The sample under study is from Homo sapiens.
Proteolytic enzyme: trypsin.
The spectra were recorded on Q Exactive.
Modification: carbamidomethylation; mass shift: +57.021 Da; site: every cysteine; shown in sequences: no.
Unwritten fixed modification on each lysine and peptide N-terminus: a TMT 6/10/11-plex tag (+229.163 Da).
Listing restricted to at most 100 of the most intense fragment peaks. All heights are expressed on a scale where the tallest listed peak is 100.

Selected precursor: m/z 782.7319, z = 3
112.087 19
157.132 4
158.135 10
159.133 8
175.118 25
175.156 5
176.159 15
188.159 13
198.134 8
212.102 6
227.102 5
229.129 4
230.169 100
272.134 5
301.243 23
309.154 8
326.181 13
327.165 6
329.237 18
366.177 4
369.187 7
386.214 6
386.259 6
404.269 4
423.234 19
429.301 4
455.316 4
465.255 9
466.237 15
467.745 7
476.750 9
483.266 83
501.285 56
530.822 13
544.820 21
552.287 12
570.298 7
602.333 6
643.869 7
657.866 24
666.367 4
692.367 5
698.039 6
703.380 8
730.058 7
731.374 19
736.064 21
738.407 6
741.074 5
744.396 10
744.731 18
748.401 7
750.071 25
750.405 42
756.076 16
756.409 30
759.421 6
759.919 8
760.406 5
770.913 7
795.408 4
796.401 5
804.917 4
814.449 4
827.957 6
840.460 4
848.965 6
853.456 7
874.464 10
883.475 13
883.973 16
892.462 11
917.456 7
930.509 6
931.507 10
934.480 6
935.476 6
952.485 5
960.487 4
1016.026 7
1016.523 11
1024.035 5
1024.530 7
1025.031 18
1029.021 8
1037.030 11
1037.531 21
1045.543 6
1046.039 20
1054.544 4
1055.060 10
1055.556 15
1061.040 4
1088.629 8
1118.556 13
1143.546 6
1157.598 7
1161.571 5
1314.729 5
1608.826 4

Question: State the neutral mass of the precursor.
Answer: Computed: 2345.174 Da. Method: (m/z − 1.00728) × 3.

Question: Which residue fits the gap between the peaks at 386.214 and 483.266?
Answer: Measured gap 97.052 versus residue mass 97.053: a match to proline (P).

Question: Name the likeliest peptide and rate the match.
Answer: VGDTEKPEPERS[Phospho]PPNR
Match probability: 99%

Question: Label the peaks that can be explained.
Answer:
* 175.118 = y1
* 386.214 = y3
* 483.266 = y4
* 329.237 = b1
* 386.259 = b2
* 501.285 = b3
* 602.333 = b4
* 731.374 = b5
* 1088.629 = b6
* 544.820 = b6^2+
* 1314.729 = b8
* 657.866 = b8^2+
* 770.913 = b10^2+
* 848.965 = b11^2+
* 272.134 = y2-NH3
* 369.187 = y3-NH3
* 465.255 = y4-H2O
* 466.237 = y4-NH3
* 552.287 = y5-H3PO4
* 934.480 = y8-H3PO4
* 467.745 = y8-H3PO4^2+
* 759.421 = y11-H3PO4^2+
* 874.464 = y13-H3PO4^2+
* 960.487 = y15-H3PO4^2+
* 883.475 = b12-H3PO4^2+
* 301.243 = a1
* 703.380 = a5
* 750.071 = precursor-H3PO4^3+
* 309.154 = int PPN
* 112.087 = imm(R-NH3)
* 230.169 = intact tag
* 750.405 = precursor-H3PO4^3+ iso1
* 759.919 = y11-H3PO4^2+ iso1
* 883.973 = b12-H3PO4^2+ iso1
* 935.476 = y8-H3PO4 iso1

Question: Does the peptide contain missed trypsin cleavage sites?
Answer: Cleavage did not occur after R11; the total is 1.